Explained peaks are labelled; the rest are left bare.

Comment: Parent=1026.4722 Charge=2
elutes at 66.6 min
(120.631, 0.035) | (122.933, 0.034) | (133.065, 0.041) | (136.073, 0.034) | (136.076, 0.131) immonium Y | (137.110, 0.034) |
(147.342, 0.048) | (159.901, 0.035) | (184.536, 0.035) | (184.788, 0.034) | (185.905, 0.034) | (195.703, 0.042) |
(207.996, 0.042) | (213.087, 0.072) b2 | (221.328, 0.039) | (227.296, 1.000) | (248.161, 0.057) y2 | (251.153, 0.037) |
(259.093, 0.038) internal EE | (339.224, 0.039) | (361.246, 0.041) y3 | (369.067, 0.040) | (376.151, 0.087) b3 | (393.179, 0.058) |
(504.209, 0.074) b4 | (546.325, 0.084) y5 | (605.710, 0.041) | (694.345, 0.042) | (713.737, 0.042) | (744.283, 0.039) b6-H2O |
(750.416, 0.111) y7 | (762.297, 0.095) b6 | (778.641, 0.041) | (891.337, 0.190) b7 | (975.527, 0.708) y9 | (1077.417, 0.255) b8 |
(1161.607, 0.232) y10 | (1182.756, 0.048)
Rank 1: DPYQEEEWPQGFGQLTK
How sure: 99%
Mods: none
Elemental formula: C93H130N22O31
Explained intensity: 54%
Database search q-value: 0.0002
Protein: Lysosomal acid phosphatase (ACP2, P11117)
Organism: Homo sapiens
Precursor neutral mass: 2050.930 Da
Order not shown by the fragments: D1-P2, P9-Q10, G11-F12, G13-Q14, T16-K17

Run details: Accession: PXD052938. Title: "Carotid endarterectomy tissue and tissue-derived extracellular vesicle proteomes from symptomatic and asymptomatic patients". The sample comes from Homo sapiens. Enzyme used for proteolysis: trypsin. How were the spectra acquired? On Orbitrap Exploris 480, using HCD.